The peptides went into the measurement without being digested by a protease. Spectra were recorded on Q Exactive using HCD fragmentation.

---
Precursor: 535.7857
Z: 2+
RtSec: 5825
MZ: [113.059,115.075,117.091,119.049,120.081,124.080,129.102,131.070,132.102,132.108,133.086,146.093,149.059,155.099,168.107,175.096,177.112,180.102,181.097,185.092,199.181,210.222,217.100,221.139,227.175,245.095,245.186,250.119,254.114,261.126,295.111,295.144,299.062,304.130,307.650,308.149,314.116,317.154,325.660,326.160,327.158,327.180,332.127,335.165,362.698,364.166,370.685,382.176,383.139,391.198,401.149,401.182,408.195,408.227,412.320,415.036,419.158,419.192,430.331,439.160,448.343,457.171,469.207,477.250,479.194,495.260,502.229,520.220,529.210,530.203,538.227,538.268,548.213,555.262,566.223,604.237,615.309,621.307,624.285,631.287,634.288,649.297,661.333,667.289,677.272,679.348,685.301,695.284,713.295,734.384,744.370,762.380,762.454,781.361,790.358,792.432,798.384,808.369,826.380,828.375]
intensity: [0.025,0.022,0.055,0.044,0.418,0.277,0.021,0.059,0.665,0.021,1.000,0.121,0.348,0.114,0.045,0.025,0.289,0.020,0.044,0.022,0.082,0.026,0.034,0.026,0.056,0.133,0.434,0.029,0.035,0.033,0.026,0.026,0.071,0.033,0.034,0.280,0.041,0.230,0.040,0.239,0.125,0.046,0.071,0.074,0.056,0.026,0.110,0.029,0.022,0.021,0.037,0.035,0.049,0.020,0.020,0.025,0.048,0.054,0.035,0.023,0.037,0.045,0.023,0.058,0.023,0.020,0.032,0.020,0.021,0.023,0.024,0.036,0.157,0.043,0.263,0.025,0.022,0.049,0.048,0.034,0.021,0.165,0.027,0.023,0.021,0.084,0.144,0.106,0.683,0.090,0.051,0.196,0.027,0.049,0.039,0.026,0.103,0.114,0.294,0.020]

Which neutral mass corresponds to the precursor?
Neutral mass: 1069.557 Da; formula: (m/z − 1.00728) × 2.

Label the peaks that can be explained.
y1 +L = 132.10, y2 +L = 245.19, b2 +M[Oxidation]P = 245.10, b3 +S = 332.13, b4 +S = 419.16, b5 +F = 566.22, b6 +F = 713.30, b7 +L = 826.38, y2-H2O = 227.18, b2-CH4SO = 181.10, b3-H2O = 314.12, b4-H2O = 401.15, b5-CH4SO = 502.23, b5-H2O = 548.21, b6-CH4SO = 649.30, b6-H2O = 695.28, b7-CH4SO = 762.38, b7-H2O = 808.37, a2 = 217.10, a3 = 304.13, a6 = 685.30, a7 = 798.38, internal SFF-H2O = 364.17, internal SFF = 382.18, internal FFL = 408.23, internal PSSF = 419.19, internal SSFF = 469.21, internal SFFL = 495.26, internal PSSFFL = 679.35, immonium F = 120.08

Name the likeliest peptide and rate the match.
M[Oxidation]PSSFFLLL 90%

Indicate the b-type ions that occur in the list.
b2, b3, b4, b5, b6 and b7.

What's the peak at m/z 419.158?
m/z 419.158 is b4: the first 4 residues (MPSS), charge 1+.

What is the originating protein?
TIP41-like protein (TIPRL, O75663), residues 175 to 183.